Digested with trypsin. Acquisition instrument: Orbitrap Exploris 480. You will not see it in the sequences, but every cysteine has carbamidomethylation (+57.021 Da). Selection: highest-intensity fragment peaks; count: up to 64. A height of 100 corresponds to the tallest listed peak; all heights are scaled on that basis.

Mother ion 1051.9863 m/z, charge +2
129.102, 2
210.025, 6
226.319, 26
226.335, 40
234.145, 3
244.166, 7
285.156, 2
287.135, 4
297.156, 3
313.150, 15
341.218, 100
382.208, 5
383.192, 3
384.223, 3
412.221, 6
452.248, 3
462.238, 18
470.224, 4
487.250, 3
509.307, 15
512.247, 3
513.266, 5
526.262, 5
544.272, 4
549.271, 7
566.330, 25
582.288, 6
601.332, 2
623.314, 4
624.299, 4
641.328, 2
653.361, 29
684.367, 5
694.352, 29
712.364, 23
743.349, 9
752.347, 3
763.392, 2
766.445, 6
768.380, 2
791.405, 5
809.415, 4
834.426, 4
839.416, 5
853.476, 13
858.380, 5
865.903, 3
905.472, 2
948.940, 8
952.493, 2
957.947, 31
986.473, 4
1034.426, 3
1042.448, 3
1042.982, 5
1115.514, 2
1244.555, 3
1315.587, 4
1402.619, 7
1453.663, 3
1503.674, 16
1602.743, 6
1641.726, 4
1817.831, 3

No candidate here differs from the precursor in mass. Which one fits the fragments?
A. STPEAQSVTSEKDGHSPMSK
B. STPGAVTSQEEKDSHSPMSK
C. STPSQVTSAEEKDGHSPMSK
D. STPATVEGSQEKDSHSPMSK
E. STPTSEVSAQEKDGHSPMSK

Answer C: STPSQVTSAEEKDGHSPMSK. Matched fragment ions of the b and y series: 10 for A, 8 for B, 17 for C, 7 for D and 10 for E.

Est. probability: 0.99
Explained peaks: 234.145 y2; 462.238 y4; 549.271 y5; 743.349 y7; 858.380 y8; 986.473 y9; 1115.514 y10; 1244.555 y11; 1315.587 y12; 1402.619 y13; 1503.674 y14; 752.347 y14 2+; 1602.743 y15; 865.903 y16 2+; 1817.831 y17; 957.947 y18 2+; 1641.726 b16; 129.102 y1-H2O; 948.940 y18-H2O 2+; 582.288 b6-H2O; 1042.982 p-H2O 2+; 313.150 PSQ internal; 412.221 PSQV internal; 513.266 PSQVT internal